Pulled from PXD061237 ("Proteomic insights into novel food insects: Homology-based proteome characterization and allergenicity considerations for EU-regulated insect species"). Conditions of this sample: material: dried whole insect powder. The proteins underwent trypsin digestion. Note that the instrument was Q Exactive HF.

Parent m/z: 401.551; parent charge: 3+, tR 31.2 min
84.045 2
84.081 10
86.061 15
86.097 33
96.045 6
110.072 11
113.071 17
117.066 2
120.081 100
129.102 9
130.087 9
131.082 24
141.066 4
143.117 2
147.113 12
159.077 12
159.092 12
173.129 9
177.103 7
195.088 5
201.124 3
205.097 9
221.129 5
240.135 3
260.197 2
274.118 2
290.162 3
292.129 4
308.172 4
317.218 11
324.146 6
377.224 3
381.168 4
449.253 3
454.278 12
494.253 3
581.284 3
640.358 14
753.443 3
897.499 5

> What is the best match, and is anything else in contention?
GTFGSIWHGIK 98%

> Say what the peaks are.
84.081 [imm(K-NH3)] | 86.097 [imm(L/I)] | 110.072 [imm(H)] | 120.081 [imm(F)] | 129.102 [y(1)-H2O] | 130.087 [y(1)-NH3] | 131.082 [a(2)] | 141.066 [b(2)-H2O] | 147.113 [y(1)] | 159.077 [b(2)] | 159.092 [imm(W)] | 173.129 [int SI-CO] | 177.103 [int FG-CO] | 195.088 [int HG] | 201.124 [int SI] | 205.097 [int FG] | 260.197 [y(2)] | 274.118 [int FGS-H2O] | 292.129 [int FGS] | 308.172 [int HGI] | 317.218 [y(3)] | 324.146 [int WH] | 377.224 [y(6)^2] | 381.168 [int WHG] | 449.253 [y(8)^2] | 454.278 [y(4)] | 494.253 [int IWHG] | 640.358 [y(5)] | 753.443 [y(6)] | 897.499 [y(8)]

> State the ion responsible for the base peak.
At m/z 120.081: imm(F), corresponding to the immonium ion of phenylalanine.

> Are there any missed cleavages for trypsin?
Zero.

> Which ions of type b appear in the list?
b2.